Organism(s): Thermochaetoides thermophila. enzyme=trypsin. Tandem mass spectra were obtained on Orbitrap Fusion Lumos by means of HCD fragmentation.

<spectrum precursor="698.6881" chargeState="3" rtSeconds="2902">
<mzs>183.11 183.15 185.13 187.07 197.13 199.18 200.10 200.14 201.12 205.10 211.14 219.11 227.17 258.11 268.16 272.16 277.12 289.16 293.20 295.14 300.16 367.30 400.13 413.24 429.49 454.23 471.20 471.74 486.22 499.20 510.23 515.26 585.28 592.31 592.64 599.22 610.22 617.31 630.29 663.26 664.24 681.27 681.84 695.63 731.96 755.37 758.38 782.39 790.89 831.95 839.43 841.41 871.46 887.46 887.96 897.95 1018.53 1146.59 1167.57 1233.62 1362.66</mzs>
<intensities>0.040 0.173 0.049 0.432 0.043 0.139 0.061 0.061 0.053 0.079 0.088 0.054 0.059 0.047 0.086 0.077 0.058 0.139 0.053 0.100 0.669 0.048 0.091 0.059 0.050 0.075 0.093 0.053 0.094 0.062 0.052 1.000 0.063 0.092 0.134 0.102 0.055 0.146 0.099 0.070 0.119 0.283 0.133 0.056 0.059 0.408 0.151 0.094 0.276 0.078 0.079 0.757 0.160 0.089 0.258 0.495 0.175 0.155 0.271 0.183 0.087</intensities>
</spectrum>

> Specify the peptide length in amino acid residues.
19 residues in total.

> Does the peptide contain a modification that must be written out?
No modification to report.

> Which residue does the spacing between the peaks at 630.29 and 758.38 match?
The step is 128.09; lysine (K) has residue mass 128.09 and matches it.

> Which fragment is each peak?
185.13  AL internal
187.07  b2
199.18  LI-CO internal
219.11  AF internal
227.17  LI internal
272.16  a3
277.12  FE internal
289.16  y2
300.16  b3
413.24  b4
515.26  y4
617.31  y11²⁺
630.29  y5
681.84  y12²⁺
755.37  y13²⁺
758.38  y6
790.89  y14²⁺
841.41  y15²⁺
871.46  y7
897.95  y16²⁺
1018.53  y8
1146.59  y10
1233.62  y11
1362.66  y12

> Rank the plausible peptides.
{"DALITAFESGAFLKDPENR": "high, 99%"}

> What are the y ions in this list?
y2, y4, y5, y6, y7, y8, y10, y11, y12, y13, y14, y15 and y16.

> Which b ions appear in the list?
b2, b3 and b4.